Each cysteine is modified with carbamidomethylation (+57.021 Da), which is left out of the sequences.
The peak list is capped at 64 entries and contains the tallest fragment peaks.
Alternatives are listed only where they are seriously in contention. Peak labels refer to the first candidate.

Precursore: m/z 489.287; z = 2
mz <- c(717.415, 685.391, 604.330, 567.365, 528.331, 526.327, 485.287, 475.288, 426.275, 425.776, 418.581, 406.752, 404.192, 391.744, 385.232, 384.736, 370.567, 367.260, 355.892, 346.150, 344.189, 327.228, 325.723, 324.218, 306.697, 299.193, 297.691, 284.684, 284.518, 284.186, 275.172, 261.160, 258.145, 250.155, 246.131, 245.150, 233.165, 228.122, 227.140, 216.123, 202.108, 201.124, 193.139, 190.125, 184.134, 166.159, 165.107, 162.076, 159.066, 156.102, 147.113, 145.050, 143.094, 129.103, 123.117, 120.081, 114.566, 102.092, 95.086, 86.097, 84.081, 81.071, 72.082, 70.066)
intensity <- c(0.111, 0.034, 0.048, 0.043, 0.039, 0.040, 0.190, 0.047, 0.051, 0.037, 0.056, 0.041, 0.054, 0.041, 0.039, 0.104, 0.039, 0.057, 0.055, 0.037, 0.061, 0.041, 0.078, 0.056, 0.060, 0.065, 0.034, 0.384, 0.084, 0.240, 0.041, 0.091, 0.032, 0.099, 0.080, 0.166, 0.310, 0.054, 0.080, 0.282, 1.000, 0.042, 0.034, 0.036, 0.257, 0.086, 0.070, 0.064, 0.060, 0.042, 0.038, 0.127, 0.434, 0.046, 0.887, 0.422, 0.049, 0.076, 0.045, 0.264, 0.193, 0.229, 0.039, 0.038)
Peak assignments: [(147.11, "y1 +K"), (275.17, "y2 +Q"), (475.29, "y4 +SL"), (604.33, "y5 +E"), (717.42, "y6 +L"), (261.16, "b2 +FL"), (129.10, "y1-H2O"), (258.15, "y2-NH3"), (406.75, "y7-H2O^2"), (685.39, "b6-H2O"), (233.17, "a2"), (84.08, "K-NH3 immonium"), (86.10, "L/I immonium"), (120.08, "F immonium")]
Leading candidate: FLLESLQK
Probability: 0.99
Molecular formula: C46H76N10O13 | Explained intensity: 21% | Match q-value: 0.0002 | Protein match: Aureochrome 3 (AUR3, D8LT99) | Location: 61-68 | Taxon: Ectocarpus siliculosus

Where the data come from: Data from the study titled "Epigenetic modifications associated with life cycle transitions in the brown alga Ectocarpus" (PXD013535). Sample from Ectocarpus siliculosus. Sample conditions: strain: Ec32; material: histones from isolated nuclei; extract: acid-extracted histones, SDS-PAGE gel band, protease digest. Protease used: trypsin. Fragment spectra were generated by HCD and measured on Q Exactive HF-X.